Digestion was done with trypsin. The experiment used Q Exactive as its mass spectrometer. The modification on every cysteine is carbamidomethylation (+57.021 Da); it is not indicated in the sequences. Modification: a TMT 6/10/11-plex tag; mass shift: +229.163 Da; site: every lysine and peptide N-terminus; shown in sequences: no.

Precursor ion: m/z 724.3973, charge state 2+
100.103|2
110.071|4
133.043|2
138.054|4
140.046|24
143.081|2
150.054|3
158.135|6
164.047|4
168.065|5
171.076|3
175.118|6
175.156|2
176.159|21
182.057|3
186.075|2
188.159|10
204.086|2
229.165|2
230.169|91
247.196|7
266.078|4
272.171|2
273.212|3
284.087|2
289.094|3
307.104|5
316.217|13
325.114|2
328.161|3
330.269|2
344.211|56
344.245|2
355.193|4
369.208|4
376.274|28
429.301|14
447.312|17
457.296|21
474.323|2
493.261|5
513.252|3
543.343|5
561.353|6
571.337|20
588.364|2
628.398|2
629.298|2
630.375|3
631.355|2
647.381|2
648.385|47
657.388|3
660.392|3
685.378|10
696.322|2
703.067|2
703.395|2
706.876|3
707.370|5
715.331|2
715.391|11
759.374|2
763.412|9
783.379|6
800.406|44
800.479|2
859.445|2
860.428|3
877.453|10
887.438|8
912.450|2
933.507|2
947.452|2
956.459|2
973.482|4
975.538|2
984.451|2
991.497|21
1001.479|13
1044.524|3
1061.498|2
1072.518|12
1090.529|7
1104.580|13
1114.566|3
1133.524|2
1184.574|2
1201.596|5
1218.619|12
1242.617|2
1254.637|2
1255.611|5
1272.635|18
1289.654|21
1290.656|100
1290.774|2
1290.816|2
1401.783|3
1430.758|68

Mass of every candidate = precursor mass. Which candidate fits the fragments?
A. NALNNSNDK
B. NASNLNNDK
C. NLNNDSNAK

C, peptide NLNNDSNAK. b and y ions that find a matching peak: 4 for A, 4 for B and 16 for C.

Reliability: 0.99
Assigned peaks: y1 = 376.274 | y2 = 447.312 | y3 = 561.353 | y4 = 648.385 | y5 = 763.412 | y6 = 877.453 | y7 = 991.497 | y8 = 1104.580 | b1 = 344.211 | b2 = 457.296 | b3 = 571.337 | b4 = 685.378 | b5 = 800.406 | b6 = 887.438 | b7 = 1001.479 | b8 = 1072.518 | y4-H2O = 630.375 | y4-NH3 = 631.355 | y6-H2O = 859.445 | y6-NH3 = 860.428 | y7-H2O = 973.482 | b5-NH3 = 783.379 | b7-NH3 = 984.451 | a1 = 316.217 | a2 = 429.301 | a3 = 543.343 | a4 = 657.388 | a8 = 1044.524 | p-H2O^2+ = 715.391 | cleaved tag = 230.169